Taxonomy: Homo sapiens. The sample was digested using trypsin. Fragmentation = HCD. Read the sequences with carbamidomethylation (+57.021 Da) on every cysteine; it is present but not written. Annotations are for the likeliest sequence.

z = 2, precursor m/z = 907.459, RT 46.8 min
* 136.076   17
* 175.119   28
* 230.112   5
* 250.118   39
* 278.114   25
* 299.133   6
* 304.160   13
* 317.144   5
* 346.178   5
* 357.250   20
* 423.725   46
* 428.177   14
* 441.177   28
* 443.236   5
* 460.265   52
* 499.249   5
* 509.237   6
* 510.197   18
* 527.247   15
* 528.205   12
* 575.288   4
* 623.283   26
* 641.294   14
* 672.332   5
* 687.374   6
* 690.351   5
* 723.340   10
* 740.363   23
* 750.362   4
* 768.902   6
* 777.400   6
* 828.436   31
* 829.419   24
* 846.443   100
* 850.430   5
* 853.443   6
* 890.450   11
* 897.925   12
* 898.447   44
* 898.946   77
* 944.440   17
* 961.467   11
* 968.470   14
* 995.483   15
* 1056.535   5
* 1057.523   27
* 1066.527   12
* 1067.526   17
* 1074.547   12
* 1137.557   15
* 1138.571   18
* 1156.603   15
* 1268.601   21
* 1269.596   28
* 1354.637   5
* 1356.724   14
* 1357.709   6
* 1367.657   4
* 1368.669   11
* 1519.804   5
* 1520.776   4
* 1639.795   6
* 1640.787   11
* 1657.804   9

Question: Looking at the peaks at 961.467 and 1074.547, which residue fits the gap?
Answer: Observed difference: 113.080. Matching residue: leucine or isoleucine (L/I). Residue mass: 113.084.

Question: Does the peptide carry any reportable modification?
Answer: No modification to report.

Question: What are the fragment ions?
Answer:
175.119  y1 +R
304.160  y2 +E
460.265  y3 +R
575.288  y4 +D
846.443  y7 +SAL
423.725  y7^2+
961.467  y8 +D
1074.547  y9 +L
687.374  y12^2+ +SLV
768.902  y13^2+ +Y
850.430  y14^2+ +Y
278.114  b2 +NY
441.177  b3 +Y
528.205  b4 +S
641.294  b5 +L
740.363  b6 +V
853.443  b7 +L
968.470  b8 +D
1354.637  b12
1639.795  b14 +RE
443.236  y3-17
828.436  y7-18
829.419  y7-17
944.440  y8-17
1056.535  y9-18
1057.523  y9-17
1156.603  y10-17
1356.724  y12-17
510.197  b4-18
623.283  b5-18
723.340  b6-17
250.118  a2
898.447  prec-18^2+
898.946  prec-17^2+
527.247  int YYSL
136.076  Y immonium
1640.787  b14 13C

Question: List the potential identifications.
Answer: NYYSLVLDSALDRER
Match probability: 99%

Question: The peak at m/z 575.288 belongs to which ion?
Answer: Peak at m/z 575.288, assigned y4: the last 4 residues (DRER), charge 1+.

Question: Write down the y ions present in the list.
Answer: y1, y2, y3, y4, y7, y8, y9, y12, y13 and y14.

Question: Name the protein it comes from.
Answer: Protocadherin alpha-10 (PCDHA10, Q9Y5I2), residues 402 to 416 (other genes whose proteins hold it: 1).

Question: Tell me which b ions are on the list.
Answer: b2, b3, b4, b5, b6, b7, b8, b12 and b14.